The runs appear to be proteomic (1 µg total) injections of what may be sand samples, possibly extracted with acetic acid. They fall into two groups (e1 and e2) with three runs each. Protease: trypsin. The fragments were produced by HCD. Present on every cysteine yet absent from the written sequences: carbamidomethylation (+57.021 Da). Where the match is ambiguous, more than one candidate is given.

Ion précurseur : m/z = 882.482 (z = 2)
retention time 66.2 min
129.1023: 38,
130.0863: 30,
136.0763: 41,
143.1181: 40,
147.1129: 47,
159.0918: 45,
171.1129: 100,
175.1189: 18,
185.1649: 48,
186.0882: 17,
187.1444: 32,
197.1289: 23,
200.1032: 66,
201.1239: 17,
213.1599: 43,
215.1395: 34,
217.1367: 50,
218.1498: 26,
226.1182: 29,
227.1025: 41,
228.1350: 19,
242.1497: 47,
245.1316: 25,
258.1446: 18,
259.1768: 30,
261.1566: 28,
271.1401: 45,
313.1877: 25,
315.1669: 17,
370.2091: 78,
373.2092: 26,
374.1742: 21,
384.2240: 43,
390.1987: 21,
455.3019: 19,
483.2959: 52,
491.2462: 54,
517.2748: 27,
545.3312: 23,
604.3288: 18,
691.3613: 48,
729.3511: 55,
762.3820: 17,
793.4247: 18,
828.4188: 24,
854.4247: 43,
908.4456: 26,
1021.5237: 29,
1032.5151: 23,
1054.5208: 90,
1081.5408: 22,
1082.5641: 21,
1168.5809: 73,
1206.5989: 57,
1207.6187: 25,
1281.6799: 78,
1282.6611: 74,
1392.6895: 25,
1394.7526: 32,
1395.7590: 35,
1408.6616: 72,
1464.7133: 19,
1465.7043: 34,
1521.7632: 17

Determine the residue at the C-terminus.
K = lysine.

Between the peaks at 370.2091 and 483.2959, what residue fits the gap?
Difference 113.0868, in line with leucine or isoleucine (L/I) (residue mass 113.0841).

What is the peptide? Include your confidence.
1. VAAQIISNIYSLTENK: 99%

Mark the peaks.
171.11 b2, 370.21 b4, 1281.68 y11, 1168.58 y10, 491.25 y4, 483.30 b5, 691.36 y6, 242.15 b3, 147.11 y1, 271.14 int(AAQ), 854.42 y7, 384.22 int(AAQI), 136.08 immonium Y, 143.12 a2, 129.10 y1-H2O, 1395.76 y12 M+1, 1394.75 y12, 130.09 y1-NH3, 261.16 y2, 313.19 int(AQI), 390.20 y3, 604.33 y5, 315.17 int(ISN)

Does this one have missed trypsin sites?
No, none.

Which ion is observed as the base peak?
m/z 171.1129: b2, the first 2 residues (VA), charge 1+.